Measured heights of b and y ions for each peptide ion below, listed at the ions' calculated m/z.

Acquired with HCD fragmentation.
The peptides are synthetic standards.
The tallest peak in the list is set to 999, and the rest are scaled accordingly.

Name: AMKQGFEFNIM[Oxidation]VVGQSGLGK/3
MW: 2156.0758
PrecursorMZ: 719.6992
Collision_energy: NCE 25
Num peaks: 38
147.113 70 y1
203.085 40 b2
204.134 150 y2
317.218 30 y3
331.180 30 b3
373.214 60 y8++
374.240 50 y4
459.238 30 b4
461.272 120 y5
470.223 30 b8++
496.266 220 y10++
516.260 30 b5
527.245 160 b9++
552.808 240 y11++
583.787 200 b10++
589.330 90 y6
609.829 30 y12++
646.352 999 y7
657.305 260 b11++
663.328 100 b6
683.363 130 y13++
706.839 170 b12++
745.420 889 y8
756.373 50 b13++
784.884 30 b14++
792.371 110 b7
844.489 569 y9
913.959 40 y17++
920.940 20 b17++
939.439 60 b8
977.482 20 b18++
978.006 90 y18++
991.524 519 y10
1053.482 240 b9
1104.608 80 y11
1166.566 90 b10
1218.651 20 y12
1313.602 30 b11

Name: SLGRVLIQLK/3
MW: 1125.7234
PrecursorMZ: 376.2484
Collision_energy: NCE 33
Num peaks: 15
147.113 519 y1
201.123 110 b2
207.627 20 b4++
260.197 330 y2
370.245 100 b7++
388.255 90 y3
414.246 80 b4
463.811 999 y8++
501.340 130 y4
513.314 70 b5
520.353 170 y9++
614.424 70 y5
626.398 90 b6
713.492 50 y6
739.482 20 b7

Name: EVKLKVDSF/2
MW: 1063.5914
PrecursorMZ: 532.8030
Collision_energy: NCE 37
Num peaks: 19
166.086 999 y1
229.118 80 b2
253.118 659 y2
357.213 70 b3
368.145 50 y3
406.747 20 b7++
418.747 250 y7++
450.263 160 b8++
467.214 50 y4
468.282 40 y8++
470.297 140 b4
595.309 480 y5
598.392 30 b5
697.461 50 b6
708.393 539 y6
812.488 40 b7
836.488 539 y7
899.520 40 b8
935.556 20 y8

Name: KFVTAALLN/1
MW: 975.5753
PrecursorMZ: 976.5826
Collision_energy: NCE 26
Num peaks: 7
375.239 70 b3
476.287 60 b4
547.324 190 b5
602.351 40 y6
618.361 410 b6
731.445 879 b7
844.529 999 b8